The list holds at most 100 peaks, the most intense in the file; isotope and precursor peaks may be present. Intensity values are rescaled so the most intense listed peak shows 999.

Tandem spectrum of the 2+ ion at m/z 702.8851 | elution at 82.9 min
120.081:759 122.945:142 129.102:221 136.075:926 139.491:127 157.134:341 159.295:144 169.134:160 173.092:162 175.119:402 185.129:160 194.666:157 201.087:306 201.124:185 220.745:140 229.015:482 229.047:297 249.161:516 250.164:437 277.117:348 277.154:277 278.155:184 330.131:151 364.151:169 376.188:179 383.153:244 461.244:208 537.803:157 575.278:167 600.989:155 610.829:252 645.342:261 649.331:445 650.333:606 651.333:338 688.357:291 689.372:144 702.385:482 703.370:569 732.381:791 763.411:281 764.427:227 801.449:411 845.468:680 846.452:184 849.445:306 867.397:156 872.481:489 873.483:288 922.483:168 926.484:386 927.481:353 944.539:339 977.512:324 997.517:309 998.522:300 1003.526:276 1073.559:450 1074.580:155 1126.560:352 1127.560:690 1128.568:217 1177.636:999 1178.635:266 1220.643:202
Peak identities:
imm. F	120.08
a2	157.13
y1	175.12
b2	185.13
FEV internal	376.19
b4	461.24
y10^2	610.83
y5	645.34
y6	732.38
y7	845.47
y8	944.54
y9	1073.56
y10	1220.64
Proposed sequence: ALFEVISHSFVR
How sure: 99%
Molecular formula: C66H101N17O17; Error: -0.3 ppm; Cleavages seen: 7 of 11; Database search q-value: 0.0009; Protein match: Sorting nexin-27 (SNX27, Q96L92); Species: Homo sapiens; Precursor neutral mass: 1403.756 Da; Specificity: one end was not made by the enzyme

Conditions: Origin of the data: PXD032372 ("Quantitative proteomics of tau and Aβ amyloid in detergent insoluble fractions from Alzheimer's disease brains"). The sample derives from Homo sapiens. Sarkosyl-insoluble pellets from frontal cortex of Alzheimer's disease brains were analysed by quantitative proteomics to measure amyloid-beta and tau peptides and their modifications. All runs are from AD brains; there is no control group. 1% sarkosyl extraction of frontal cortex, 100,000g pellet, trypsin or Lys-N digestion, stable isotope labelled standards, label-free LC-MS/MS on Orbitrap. Experimental condition: material: frontal cortex; clinical group: Alzheimer's disease. Protease used: trypsin. The mass spectrometer used was Orbitrap Eclipse, with HCD as the fragmentation method.